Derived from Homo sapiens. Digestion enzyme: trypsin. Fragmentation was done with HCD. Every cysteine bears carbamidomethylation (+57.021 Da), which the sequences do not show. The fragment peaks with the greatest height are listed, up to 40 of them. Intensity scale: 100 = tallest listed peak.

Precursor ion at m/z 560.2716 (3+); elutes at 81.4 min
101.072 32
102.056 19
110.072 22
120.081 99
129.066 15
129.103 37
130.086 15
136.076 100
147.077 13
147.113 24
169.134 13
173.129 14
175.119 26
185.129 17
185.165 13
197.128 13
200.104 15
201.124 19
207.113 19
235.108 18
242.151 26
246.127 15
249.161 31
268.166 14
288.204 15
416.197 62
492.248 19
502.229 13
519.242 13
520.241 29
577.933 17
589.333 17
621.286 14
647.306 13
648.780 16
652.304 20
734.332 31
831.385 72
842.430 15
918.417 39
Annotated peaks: 101.072: imm(Q), 102.056: imm(E), 120.081: imm(F), 129.103: y1-H2O, 130.086: y1-NH3, 147.113: y1, 207.113: a2, 235.108: b2, 242.151: LQ internal, 416.197: y7(2+), 492.248: a5, 502.229: b5-H2O, 519.242: y4, 520.241: b5, 647.306: y5, 734.332: y6, 831.385: y7, 918.417: y8
ID: FSEGVLQSPSQDQEK (0.99)
Modified residues: none
Elemental formula: C71H111N19O28
Mass error: +5.0 ppm
Intensity explained: 56%
From protein: 182 kDa tankyrase-1-binding protein (TNKS1BP1, Q9C0C2)
Residues: 428-442
Species: Homo sapiens
Measured neutral mass: 1677.793 Da
Order not shown by the fragments: F1-S2, E3-V5, L6-Q7, D12-E14